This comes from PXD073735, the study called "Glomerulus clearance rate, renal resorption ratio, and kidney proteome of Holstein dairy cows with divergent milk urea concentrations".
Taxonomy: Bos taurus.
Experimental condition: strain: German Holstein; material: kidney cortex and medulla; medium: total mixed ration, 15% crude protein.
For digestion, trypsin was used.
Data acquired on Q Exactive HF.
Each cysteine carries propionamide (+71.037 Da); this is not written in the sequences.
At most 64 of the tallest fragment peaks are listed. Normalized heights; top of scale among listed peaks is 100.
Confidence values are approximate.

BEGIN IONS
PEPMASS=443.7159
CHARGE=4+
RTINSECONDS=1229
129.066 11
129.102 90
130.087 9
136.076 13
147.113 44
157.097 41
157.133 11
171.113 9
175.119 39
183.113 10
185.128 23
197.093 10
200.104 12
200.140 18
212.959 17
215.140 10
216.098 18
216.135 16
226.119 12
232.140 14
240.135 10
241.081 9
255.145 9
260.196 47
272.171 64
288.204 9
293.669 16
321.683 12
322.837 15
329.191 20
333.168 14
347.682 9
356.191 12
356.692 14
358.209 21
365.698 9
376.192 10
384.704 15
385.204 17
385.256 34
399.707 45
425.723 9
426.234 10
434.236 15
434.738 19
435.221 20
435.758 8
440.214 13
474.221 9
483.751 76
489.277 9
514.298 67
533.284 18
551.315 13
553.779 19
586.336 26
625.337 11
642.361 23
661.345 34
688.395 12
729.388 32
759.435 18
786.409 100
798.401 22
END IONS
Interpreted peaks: y1+ +R at 175.12, y2+ +L at 288.20, y4+ +MN at 533.28, y5+ +Q at 661.35, y6+ +H at 798.40, y6++ at 399.71, y7++ +A at 435.22, y8++ +P at 483.75, y8+++ at 322.84, b2+ +SK at 216.14, b4+ +EE at 474.22, y10-H2O++ at 553.78
Ranking:
1. SKEESSGTPAHQMNLR: 99%
PTMs: none | Molecular formula: C71H118N24O27S | Theoretical neutral mass: 1770.8319 Da | Precursor mass error: +1.5 ppm | Protein: FERM domain containing kindlin 2 (FERMT2, A0AAA9SXS5) | Taxon: Bos taurus | Neutral mass: 1770.834 Da
Further peaks fit a co-eluting peptide: VGSQEIPR (2+, m/z 443.24): b2+ at 157.10, y2+ at 272.17, y3+ at 385.26, y4+ at 514.30, y5+ at 642.36, y6+ at 729.39, y7+ at 786.41